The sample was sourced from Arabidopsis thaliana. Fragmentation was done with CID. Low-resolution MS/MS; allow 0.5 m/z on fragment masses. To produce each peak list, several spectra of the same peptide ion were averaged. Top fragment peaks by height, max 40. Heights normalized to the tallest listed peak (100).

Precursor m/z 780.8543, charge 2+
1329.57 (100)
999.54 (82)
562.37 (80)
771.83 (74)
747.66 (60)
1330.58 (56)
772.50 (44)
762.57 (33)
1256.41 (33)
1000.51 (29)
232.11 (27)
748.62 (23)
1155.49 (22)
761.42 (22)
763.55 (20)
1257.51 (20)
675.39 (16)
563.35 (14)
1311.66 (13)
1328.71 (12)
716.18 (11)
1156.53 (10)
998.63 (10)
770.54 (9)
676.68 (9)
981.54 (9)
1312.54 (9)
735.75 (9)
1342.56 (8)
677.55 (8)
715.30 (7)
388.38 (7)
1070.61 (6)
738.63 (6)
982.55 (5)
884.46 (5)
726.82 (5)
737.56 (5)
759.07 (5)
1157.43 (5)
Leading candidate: [iTRAQ8plex]-TGC[Carbamidomethyl]NFDASGN[Deamidated]GR
Confidence: 99%
Formula: C55[13C]7H97N20[15N]O24S | Calculated mass: 1559.6941 Da | Intensity explained: 57% | Bonds covered: 6 of 11 | Organism: Arabidopsis thaliana
Explained peaks: 232.11 y2 +GR, 562.37 y6, 1155.49 y11, 737.56 b4, 884.46 b5 +F, 999.54 b6 +D, 1070.61 b7 +A, 1329.57 b10 +SGN[Deamidated], 981.54 b6-18, 1311.66 b10-18, 771.83 precursor-18^2, 563.35 y6+i, 1000.51 b6+i, 1156.53 y11+i, 1330.58 b10+i